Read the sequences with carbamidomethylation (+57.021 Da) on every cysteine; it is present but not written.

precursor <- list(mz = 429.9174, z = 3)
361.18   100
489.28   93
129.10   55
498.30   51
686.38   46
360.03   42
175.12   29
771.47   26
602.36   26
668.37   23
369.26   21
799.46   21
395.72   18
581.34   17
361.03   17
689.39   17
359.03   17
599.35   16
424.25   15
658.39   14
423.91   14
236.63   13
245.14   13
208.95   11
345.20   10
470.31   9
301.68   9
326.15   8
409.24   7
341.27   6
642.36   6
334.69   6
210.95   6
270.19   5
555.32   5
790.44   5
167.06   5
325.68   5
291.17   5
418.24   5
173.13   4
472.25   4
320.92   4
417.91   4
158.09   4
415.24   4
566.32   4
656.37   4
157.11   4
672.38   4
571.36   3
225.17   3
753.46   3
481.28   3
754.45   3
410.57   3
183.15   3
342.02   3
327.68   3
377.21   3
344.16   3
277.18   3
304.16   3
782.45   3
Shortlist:
* RLVETSLKGER: firm, 99%
Precursor error: -0.2 ppm
Share of listed intensity explained: 73%
Protein match: Serine/threonine-protein kinase 35 (STK35, Q8TDR2)
Protein positions: 290-300
Protein's organism: Homo sapiens
Residues whose order the peaks leave open: none
Ions assigned:
y3	361.18
y4	489.28
b4	498.30
b6	686.38
y1	175.12
a7	771.47
y5	602.36
b6-18	668.37
b3	369.26
b7	799.46
y7(2+)	395.72
b5-18	581.34
y6	689.39
b5	599.35
precursor-18(3+) iso1	424.25
a6	658.39
precursor-18(3+)	423.91
y4-17(2+)	236.63
y4(2+)	245.14
y6(2+)	345.20
a4	470.31
y5(2+)	301.68
a3	341.27
b6-18(2+)	334.69
b2	270.19
y7	790.44
b5-18(2+)	291.17
y4-17	472.25
y1-17	158.09
y10(2+)	566.32
y1-18	157.11
a5	571.36
b4-17	481.28
y3-17	344.16
y2	304.16

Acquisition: Species of origin: Homo sapiens. Fragmentation technique: HCD.